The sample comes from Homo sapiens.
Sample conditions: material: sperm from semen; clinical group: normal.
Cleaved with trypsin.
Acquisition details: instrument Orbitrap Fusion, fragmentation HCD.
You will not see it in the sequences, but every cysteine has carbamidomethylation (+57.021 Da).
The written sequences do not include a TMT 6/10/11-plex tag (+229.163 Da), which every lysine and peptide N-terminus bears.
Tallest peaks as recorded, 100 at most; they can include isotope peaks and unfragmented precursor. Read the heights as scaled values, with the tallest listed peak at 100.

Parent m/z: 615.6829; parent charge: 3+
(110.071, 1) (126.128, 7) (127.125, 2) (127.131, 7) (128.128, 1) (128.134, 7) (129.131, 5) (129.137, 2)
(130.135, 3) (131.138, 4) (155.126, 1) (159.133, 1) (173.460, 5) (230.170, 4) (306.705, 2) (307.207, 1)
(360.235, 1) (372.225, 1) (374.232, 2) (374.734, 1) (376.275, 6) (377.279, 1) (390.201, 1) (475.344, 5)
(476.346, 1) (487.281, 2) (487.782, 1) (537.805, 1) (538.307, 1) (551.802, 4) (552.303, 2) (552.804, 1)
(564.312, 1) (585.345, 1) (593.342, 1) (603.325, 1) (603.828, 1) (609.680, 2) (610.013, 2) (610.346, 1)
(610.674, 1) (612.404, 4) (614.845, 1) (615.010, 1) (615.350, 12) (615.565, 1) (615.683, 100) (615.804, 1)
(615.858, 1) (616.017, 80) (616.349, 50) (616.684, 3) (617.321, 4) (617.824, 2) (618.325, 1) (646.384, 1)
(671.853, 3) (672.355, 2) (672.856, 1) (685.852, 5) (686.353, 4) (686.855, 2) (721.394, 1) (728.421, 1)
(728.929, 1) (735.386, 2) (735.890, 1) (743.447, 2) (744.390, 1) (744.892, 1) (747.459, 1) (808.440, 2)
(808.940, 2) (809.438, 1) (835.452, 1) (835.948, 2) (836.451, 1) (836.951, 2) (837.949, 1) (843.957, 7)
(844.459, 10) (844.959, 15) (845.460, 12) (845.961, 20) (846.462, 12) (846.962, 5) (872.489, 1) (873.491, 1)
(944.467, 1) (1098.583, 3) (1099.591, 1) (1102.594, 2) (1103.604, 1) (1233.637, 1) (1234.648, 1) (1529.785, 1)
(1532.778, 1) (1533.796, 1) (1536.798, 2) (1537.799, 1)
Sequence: CKPEEMHVK (0.99)
PTMs: only the fixed ones | Calculated mass: 1844.0257 Da | Precursor mass error: +0.6 ppm | Intensity explained: 72% | Bonds covered: 7 of 8 | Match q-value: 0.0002 | Source protein: Beta-defensin 126 (DEFB126, Q9BYW3) | Protein positions: 38-46 | Order not shown by the fragments: P3-E4
Labelled peaks:
110.071  imm(H)
126.128  tag reporter
127.125  tag reporter
127.131  tag reporter
128.128  tag reporter
128.134  tag reporter
129.131  tag reporter
129.137  tag reporter
130.135  tag reporter
131.138  tag reporter
230.170  whole tag
306.705  y3^2
307.207  y3^2 13C
372.225  y4^2
374.232  b2^2
374.734  b2^2 13C
376.275  y1
377.279  y1 13C
390.201  b1
475.344  y2
476.346  y2 13C
487.281  b4^2
487.782  b4^2 13C
551.802  b5^2
552.303  b5^2 13C
552.804  b5^2 13C2
609.680  parent-18^3
610.013  parent-17^3
610.346  parent-17^3 13C
612.404  y3
615.683  parent^3
616.017  parent^3 13C
616.349  parent^3 13C2
616.684  parent^3 13C3
617.321  b6^2
617.824  b6^2 13C
618.325  b6^2 13C2
685.852  b7^2
686.353  b7^2 13C
686.855  b7^2 13C2
728.421  y8^2
728.929  y8^2 13C
735.386  b8^2
735.890  b8^2 13C
743.447  y4
747.459  b2
872.489  y5
873.491  y5 13C
1098.583  y7
1099.591  y7 13C
1102.594  b5
1103.604  b5 13C
1233.637  b6
1234.648  b6 13C